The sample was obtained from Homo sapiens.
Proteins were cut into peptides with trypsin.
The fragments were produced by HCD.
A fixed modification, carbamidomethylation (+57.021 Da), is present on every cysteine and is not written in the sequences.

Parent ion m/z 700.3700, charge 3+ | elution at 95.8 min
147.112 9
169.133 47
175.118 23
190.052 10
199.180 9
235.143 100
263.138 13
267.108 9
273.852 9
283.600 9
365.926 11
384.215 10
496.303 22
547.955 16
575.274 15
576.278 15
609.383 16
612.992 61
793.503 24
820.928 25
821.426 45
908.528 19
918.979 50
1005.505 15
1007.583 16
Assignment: YVPVSCEKEVDALLHLAR, 90%
Chemical formula: C93H151N25O28S
Monoisotopic mass: 2098.0881 Da
Mass error: +0.0 ppm
Explained intensity: 66%
Backbone bonds with an ion: 7 of 17
Protein: Kinesin-like protein KIFC1 (KIFC1, Q9BW19)
Organism: Homo sapiens
Observed mass: 2098.088 Da
Stretches of unproven order: Y1-V2, P3-V4, S5-V10, A12-L13, H15-A17
Assigned peaks:
y(1): 175.118
a(2): 235.143
b(2): 263.138
y(4): 496.303
y(5): 609.383
y(16)+++: 612.992
y(7): 793.503
y(14)++: 820.928
y(14)++ isotope: 821.426
y(8): 908.528
y(16)++: 918.979